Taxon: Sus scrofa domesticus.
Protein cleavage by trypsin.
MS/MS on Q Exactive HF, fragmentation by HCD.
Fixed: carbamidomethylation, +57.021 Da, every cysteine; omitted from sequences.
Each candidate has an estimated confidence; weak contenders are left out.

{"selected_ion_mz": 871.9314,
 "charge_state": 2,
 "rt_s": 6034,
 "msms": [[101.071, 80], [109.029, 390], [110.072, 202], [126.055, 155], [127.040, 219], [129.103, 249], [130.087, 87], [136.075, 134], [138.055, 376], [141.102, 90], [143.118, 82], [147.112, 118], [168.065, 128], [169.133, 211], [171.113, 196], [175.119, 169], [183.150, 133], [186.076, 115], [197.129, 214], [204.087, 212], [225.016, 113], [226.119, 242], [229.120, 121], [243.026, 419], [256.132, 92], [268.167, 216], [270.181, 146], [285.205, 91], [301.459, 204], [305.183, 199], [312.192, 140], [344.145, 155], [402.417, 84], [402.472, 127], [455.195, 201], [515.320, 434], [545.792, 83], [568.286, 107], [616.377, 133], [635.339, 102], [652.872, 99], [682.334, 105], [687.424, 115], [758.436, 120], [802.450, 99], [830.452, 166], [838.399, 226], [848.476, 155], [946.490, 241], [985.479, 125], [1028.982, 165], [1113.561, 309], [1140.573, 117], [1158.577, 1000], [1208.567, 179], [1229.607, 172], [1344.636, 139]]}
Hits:
1) GLVEDAPDGSDASQLLR | 0.99
Formula: C72H119N21O29
Monoisotopic mass: 1741.8483 Da
Precursor error: -0.0 ppm
Bond coverage: 11 of 16
Measured neutral mass: 1741.848 Da
What each peak is: y11 = 1158.577, y9 = 946.490, b2 = 171.113, y12 = 1229.607, y1 = 175.119, int. VED = 344.145, b3 = 270.181, y13 = 1344.636, y5 = 616.377, y11-H2O = 1140.573, y6 = 687.424, b7 = 682.334, y7 = 802.450, a2 = 143.118, immonium Q = 101.071